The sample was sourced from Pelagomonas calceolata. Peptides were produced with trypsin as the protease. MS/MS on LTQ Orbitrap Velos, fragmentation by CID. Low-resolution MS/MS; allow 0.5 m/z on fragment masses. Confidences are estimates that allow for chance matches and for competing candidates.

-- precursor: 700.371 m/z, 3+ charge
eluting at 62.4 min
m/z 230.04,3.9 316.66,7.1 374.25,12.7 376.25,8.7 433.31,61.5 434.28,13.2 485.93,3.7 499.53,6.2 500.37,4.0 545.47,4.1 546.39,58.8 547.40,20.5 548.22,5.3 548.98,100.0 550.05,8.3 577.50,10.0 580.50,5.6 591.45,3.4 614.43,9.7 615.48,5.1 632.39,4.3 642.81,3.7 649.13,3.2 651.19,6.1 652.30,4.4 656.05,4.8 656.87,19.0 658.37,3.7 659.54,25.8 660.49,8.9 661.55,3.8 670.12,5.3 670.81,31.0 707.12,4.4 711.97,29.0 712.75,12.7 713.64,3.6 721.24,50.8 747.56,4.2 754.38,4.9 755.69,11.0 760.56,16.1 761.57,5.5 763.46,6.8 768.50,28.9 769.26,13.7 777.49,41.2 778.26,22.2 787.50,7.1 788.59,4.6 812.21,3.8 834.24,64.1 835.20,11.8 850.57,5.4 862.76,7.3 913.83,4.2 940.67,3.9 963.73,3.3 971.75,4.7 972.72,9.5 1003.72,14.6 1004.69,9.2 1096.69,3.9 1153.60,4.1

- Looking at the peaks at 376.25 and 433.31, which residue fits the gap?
  Between the peaks lies a gap of 57.06, matching glycine (G), for which the residue mass is 57.02.

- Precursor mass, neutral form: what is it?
  Take the m/z, subtract 1.00728, multiply what remains by 3, and you get 2098.091 Da.

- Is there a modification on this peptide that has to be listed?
  The answer is yes: a TMT 6/10/11-plex tag on the N-terminus and a TMT 6/10/11-plex tag on K14.

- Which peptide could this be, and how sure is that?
  1. (tmt)-RMDDAYDGWTILGK(tmt), 99%

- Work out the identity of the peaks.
  376.25 y(1), 433.31 y(2), 546.39 y(3), 659.54 y(4), 760.56 y(5), 1003.72 y(7), 632.39 b(3), 374.25 b(4)++, 548.98 b(7)++, 1153.60 b(8), 577.50 b(8)++, 721.24 b(10)++, 777.49 b(11)++, 834.24 b(12)++, 614.43 b(3)-H2O, 711.97 b(10)-H2O++, 768.50 b(11)-H2O++, 434.28 y(2) isotope, 547.40 y(3) isotope, 615.48 b(3)-H2O isotope, 660.49 y(4) isotope, 761.57 y(5) isotope, 1004.69 y(7) isotope

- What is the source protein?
  Rubisco accumulation factor 1 C-terminal domain-containing protein (PCAL00307_LOCUS21206, A0A7S4A6Y5), residues 201 to 214.

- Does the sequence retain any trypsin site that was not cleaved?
  1 missed, following R1.

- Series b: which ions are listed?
  b3, b4, b7, b8, b10, b11 and b12.

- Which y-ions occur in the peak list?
  y1, y2, y3, y4, y5 and y7.